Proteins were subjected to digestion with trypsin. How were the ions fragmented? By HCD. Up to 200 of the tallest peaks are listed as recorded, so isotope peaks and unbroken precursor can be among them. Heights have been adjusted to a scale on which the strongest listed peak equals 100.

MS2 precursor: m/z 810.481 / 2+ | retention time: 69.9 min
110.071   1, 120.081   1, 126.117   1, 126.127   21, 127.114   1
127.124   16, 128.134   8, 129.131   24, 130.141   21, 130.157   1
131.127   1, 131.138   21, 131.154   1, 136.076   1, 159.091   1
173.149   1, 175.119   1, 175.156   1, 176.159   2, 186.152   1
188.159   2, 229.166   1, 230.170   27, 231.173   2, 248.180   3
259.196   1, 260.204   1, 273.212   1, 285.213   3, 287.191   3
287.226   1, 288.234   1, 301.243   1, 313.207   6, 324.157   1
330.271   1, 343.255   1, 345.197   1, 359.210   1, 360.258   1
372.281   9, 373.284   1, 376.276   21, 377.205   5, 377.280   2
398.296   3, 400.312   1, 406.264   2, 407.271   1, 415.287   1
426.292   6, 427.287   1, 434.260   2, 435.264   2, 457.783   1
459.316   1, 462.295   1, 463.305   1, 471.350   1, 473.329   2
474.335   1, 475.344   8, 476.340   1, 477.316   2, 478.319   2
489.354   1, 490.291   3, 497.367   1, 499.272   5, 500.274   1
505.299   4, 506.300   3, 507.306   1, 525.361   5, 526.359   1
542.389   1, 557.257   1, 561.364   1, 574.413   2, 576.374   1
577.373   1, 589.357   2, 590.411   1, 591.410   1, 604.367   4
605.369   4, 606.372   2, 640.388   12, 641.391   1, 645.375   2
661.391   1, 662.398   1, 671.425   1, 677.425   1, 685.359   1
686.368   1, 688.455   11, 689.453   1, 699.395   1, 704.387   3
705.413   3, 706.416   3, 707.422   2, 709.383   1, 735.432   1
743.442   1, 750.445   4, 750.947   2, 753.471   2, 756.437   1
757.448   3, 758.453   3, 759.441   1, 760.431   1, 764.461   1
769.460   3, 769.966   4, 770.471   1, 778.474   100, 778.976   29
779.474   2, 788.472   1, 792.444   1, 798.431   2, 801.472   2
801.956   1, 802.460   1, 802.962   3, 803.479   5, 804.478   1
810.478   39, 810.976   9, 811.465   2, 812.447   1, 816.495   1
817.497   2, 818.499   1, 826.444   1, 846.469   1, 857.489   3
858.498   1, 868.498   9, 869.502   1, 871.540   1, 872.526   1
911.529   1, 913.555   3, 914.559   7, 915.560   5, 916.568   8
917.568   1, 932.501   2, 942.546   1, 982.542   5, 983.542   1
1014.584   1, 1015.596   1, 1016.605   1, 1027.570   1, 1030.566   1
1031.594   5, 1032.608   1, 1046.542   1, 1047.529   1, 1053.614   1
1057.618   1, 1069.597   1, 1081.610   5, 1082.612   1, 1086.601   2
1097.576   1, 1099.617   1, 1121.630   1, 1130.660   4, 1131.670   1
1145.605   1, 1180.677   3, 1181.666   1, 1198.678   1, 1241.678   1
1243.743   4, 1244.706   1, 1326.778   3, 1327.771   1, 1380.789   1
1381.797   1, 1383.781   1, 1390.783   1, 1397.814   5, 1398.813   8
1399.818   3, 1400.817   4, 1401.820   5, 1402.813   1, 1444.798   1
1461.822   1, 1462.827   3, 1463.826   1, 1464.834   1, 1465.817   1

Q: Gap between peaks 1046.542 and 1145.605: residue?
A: The step is 99.063; valine (V) has residue mass 99.068 and matches it.

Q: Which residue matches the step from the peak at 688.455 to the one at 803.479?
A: Observed difference: 115.024. Matching residue: aspartate (D). Residue mass: 115.027.

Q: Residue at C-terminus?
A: K, that is, lysine.

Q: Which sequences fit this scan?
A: (+229.16)-M(+15.99)IVDLDNVVK(+229.16), 90%

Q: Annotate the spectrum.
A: 126.117 [tag reporter], 126.127 [tag reporter], 127.124 [tag reporter], 128.134 [tag reporter], 129.131 [tag reporter], 130.141 [tag reporter], 131.138 [tag reporter], 230.170 [intact tag], 231.173 [intact tag isotope], 376.276 [y1], 377.205 [b1], 377.280 [y1 isotope], 426.292 [b2-CH4SO], 462.295 [a2], 475.344 [y2], 490.291 [b2], 525.361 [b3-CH4SO], 561.364 [a3], 574.413 [y3], 589.357 [b3], 640.388 [b4-CH4SO], 641.391 [b4-CH4SO isotope], 671.425 [y4-NH3], 688.455 [y4], 689.453 [y4 isotope], 704.387 [b4], 753.471 [b5-CH4SO], 778.474 [prec-CH4SO++], 778.976 [prec-CH4SO++ isotope], 779.474 [prec-CH4SO++ 2nd isotope], 801.472 [prec-H2O++], 801.956 [prec-NH3++], 802.460 [prec-NH3++ isotope], 803.479 [y5], 804.478 [y5 isotope], 810.478 [prec++], 810.976 [prec++ isotope], 868.498 [b6-CH4SO], 869.502 [b6-CH4SO isotope], 916.568 [y6], 917.568 [y6 isotope], 932.501 [b6], 982.542 [b7-CH4SO], 983.542 [b7-CH4SO isotope], 1031.594 [y7], 1046.542 [b7], 1081.610 [b8-CH4SO], 1082.612 [b8-CH4SO isotope], 1130.660 [y8], 1131.670 [y8 isotope], 1145.605 [b8], 1180.677 [b9-CH4SO], 1243.743 [y9]

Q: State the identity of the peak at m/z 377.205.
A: mz=377.205; ion=b1; description=the first residue (M), charge 1+

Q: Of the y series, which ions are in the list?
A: y1, y2, y3, y4, y5, y6, y7, y8 and y9.

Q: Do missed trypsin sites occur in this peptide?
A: Missed cleavages: none.

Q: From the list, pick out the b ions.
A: b1, b2, b3, b4, b6, b7 and b8.